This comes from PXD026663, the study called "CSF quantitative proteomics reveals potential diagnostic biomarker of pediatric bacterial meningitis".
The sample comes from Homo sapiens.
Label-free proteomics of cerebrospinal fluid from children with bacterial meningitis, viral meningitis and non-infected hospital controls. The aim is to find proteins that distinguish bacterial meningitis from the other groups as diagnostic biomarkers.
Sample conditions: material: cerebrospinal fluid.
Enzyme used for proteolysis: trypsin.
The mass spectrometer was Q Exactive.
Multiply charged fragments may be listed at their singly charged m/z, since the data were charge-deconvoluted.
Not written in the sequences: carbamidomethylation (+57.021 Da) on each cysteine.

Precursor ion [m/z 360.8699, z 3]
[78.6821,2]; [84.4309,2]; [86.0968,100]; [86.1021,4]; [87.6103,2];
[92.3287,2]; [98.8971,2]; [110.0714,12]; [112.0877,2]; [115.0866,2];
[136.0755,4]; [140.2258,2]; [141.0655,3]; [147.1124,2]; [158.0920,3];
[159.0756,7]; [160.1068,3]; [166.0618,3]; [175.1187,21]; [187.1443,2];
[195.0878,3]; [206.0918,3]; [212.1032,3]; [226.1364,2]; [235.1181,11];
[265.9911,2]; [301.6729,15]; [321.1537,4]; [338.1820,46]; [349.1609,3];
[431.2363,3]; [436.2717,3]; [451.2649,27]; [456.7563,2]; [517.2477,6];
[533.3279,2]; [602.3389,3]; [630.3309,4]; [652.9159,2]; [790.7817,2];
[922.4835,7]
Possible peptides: not identified